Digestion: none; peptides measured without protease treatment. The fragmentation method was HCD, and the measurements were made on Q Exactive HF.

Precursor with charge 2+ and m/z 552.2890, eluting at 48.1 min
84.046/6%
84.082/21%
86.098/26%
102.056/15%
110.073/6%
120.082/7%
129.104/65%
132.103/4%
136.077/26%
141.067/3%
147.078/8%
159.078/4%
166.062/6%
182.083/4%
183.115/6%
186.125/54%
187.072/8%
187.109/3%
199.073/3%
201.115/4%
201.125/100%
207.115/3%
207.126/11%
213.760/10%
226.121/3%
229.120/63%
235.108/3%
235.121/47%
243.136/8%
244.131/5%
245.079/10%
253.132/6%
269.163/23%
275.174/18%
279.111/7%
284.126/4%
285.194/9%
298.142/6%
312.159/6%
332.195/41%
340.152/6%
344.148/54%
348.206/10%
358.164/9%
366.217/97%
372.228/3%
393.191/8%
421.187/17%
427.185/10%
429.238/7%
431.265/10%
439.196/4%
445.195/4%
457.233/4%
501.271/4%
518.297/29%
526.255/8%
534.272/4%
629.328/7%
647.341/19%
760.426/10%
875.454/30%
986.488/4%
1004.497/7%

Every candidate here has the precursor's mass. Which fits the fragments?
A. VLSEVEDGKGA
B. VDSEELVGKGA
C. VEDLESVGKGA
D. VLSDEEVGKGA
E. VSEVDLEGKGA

C, which is VEDLESVGKGA. Matched b and y ions by option: 5 for A, 5 for B, 12 for C, 5 for D and 5 for E.

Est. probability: 99%
Fragment assignments:
201.125,a2
229.120,b2
186.125,internal-GK
344.148,b3
332.195,y4
875.454,y9
518.297,y6
86.098,immonium L/I
84.082,immonium K-NH3
647.341,y7
275.174,y3
102.056,immonium E
245.079,internal-ED
760.426,y8
431.265,y5
358.164,internal-EDL
285.194,internal-VGK
243.136,internal-LE
147.078,y2
629.328,y7-H2O
429.238,a4
1004.497,y10
84.046,immonium E-H2O
340.152,internal-EDL-H2O
244.131,internal-SVG
445.195,internal-DLES
501.271,y6-NH3
457.233,b4
986.488,y10-H2O
372.228,internal-SVGK
187.109,internal-SV
226.121,internal-SVG-H2O